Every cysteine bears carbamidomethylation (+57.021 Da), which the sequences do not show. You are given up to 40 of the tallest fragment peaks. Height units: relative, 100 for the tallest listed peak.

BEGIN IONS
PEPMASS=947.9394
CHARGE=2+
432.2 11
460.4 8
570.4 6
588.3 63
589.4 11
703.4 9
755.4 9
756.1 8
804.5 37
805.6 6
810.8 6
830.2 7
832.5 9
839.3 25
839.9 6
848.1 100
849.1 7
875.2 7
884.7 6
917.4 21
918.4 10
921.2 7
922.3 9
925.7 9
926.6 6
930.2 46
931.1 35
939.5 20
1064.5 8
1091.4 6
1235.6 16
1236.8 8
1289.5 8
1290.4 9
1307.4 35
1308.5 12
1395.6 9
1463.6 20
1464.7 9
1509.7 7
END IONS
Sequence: AEGQNCGNFLTDRPSTK
Match confidence: 99%
Modifications: only the fixed ones; Molecular formula: C77H123N25O29S; Monoisotopic mass: 1893.8639 Da; Bond coverage: 10 of 16; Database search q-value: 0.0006; Residues the ladder does not order: A1-E2, G3-Q4, G7-N8, P14-K17
Fragment ions: 432.2: y4 | 570.4: y5-H2O | 588.3: y5 | 589.4: y5 iso1 | 703.4: y6 | 755.4: y13^2+ | 804.5: y7 | 805.6: y7 iso1 | 848.1: y15^2+ | 917.4: y8 | 918.4: y8 iso1 | 1064.5: y9 | 1091.4: b10 | 1235.6: y11 | 1236.8: y11 iso1 | 1289.5: b12-H2O | 1290.4: b12-NH3 | 1307.4: b12 | 1308.5: b12 iso1 | 1395.6: y12 | 1463.6: b13 | 1464.7: b13 iso1 | 1509.7: y13

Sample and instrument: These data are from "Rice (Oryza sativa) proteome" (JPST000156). Source organism: Oryza sativa. Proteolytic enzyme: trypsin. Spectra were acquired on LTQ Orbitrap. Fragments were measured at unit resolution, so match them within 0.5 m/z.